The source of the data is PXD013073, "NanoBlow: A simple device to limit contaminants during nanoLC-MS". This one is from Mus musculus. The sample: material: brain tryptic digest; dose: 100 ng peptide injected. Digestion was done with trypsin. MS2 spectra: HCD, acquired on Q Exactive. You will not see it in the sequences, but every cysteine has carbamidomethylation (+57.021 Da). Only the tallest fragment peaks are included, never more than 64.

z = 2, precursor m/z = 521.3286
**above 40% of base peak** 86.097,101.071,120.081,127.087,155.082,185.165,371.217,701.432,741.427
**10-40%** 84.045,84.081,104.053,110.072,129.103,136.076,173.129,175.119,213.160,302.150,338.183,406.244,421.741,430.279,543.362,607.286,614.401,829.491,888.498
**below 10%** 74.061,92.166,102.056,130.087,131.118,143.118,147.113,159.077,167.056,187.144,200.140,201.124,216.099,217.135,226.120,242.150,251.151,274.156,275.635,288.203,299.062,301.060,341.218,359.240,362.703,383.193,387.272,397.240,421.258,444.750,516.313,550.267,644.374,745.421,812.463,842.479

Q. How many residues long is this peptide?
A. Its length is 10 residues.

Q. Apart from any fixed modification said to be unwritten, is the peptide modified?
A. No, none.

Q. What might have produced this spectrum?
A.
- VLQSALAAIR, probability 0.99

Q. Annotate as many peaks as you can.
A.
86.097 → immonium L/I
185.165 → a2
701.432 → y7
101.071 → immonium Q
829.491 → y8
175.119 → y1
213.160 → b2
406.244 → y8-H2O(2+)
430.279 → y4
84.045 → immonium Q-NH3
543.362 → y5
614.401 → y6
359.240 → y3
812.463 → y8-NH3
288.203 → y2
341.218 → b3

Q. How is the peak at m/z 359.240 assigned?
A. At m/z 359.240 the ion is y3, which denotes the last 3 residues (AIR), charge 1+.

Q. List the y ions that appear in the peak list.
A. y1, y2, y3, y4, y5, y6, y7 and y8.